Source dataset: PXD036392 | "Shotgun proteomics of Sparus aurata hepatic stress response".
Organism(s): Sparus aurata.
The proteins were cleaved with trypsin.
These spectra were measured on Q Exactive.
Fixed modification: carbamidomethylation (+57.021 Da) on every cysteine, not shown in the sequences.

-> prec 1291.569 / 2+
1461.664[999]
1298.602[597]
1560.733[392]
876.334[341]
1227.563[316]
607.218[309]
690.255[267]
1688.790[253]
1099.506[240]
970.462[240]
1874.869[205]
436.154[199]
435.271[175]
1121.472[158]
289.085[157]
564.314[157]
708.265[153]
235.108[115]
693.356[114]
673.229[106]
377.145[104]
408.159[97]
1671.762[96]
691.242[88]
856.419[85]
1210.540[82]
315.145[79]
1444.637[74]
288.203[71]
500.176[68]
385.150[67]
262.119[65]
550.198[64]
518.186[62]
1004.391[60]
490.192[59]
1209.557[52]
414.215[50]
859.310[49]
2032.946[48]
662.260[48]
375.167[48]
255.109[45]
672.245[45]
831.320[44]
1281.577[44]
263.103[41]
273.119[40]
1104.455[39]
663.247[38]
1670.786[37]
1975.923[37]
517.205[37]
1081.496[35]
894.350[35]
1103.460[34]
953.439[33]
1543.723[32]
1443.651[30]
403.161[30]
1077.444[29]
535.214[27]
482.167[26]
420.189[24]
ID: [+42.0106]-MDFNGTWQVYAQENYEEFLR (confidence 0.99)
Mods: acetylation on the N-terminus
Chemical formula: C117H160N28O37S
Theoretical neutral mass: 2581.1220 Da
Bonds covered: 17 of 19
Measured neutral mass: 2581.123 Da
Peak assignments: y(11) = 1461.664 | y(10) = 1298.602 | y(12) = 1560.733 | b(7)-H2O = 876.334 | y(9) = 1227.563 | b(5) = 607.218 | b(6)-H2O = 690.255 | y(13) = 1688.790 | y(8) = 1099.506 | y(7) = 970.462 | y(14) = 1874.869 | b(3) = 436.154 | y(3) = 435.271 | b(9) = 1121.472 | b(2) = 289.085 | y(4) = 564.314 | b(6) = 708.265 | int(YA) = 235.108 | y(5) = 693.356 | int(DFN) = 377.145 | a(3) = 408.159 | y(13)-NH3 = 1671.762 | b(6)-NH3 = 691.242 | y(6) = 856.419 | y(9)-NH3 = 1210.540 | int(WQ) = 315.145 | y(11)-NH3 = 1444.637 | y(2) = 288.203 | int(FN) = 262.119 | b(4) = 550.198 | b(8)-H2O = 1004.391 | y(9)-H2O = 1209.557 | int(WQV) = 414.215 | y(16) = 2032.946 | int(NGT-H2O) = 255.109 | y(10)-NH3 = 1281.577 | int(DF) = 263.103 | int(NGT) = 273.119 | b(9)-NH3 = 1104.455 | y(13)-H2O = 1670.786 | y(15) = 1975.923 | y(8)-H2O = 1081.496 | b(7) = 894.350 | b(9)-H2O = 1103.460 | y(7)-NH3 = 953.439 | y(11)-H2O = 1443.651 | int(QENY) = 535.214 | int(FNGT) = 420.189